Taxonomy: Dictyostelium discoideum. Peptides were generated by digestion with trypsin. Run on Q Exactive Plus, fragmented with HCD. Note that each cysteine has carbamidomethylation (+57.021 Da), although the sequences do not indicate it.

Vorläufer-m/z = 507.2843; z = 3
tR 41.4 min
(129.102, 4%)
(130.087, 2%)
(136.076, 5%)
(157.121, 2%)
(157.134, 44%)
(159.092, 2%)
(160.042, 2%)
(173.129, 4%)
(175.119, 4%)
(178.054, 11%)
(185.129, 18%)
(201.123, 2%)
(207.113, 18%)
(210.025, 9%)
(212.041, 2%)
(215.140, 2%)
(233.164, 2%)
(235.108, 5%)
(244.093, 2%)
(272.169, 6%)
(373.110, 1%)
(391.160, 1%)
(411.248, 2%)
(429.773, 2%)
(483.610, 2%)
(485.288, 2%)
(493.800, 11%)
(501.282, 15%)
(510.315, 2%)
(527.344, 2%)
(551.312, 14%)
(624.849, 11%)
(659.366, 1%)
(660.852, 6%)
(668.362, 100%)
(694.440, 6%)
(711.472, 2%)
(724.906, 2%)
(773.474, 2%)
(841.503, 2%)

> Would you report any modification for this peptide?
No modification to report.

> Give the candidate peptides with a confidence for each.
- ALSFDQFALVRPR [0.99]

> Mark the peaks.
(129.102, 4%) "unassigned"
(130.087, 2%) "unassigned"
(136.076, 5%) "unassigned"
(157.121, 2%) "unassigned"
(157.134, 44%) "a2"
(159.092, 2%) "unassigned"
(160.042, 2%) "unassigned"
(173.129, 4%) "internal LS-CO"
(175.119, 4%) "y1"
(178.054, 11%) "unassigned"
(185.129, 18%) "b2"
(201.123, 2%) "internal LS"
(207.113, 18%) "internal SF-CO"
(210.025, 9%) "unassigned"
(212.041, 2%) "unassigned"
(215.140, 2%) "unassigned"
(233.164, 2%) "unassigned"
(235.108, 5%) "internal SF"
(244.093, 2%) "internal DQ"
(272.169, 6%) "y2"
(373.110, 1%) "unassigned"
(391.160, 1%) "internal FDQ"
(411.248, 2%) "y3-NH3"
(429.773, 2%) "y7²⁺"
(483.610, 2%) "y12³⁺"
(485.288, 2%) "y8-NH3²⁺"
(493.800, 11%) "y8²⁺"
(501.282, 15%) "precursor-H2O³⁺"
(510.315, 2%) "y4-NH3"
(527.344, 2%) "y4"
(551.312, 14%) "y9²⁺"
(624.849, 11%) "b11²⁺"
(659.366, 1%) "y11-H2O²⁺"
(660.852, 6%) "unassigned"
(668.362, 100%) "y11²⁺"
(694.440, 6%) "y6-NH3"
(711.472, 2%) "y6"
(724.906, 2%) "y12²⁺"
(773.474, 2%) "unassigned"
(841.503, 2%) "y7-NH3"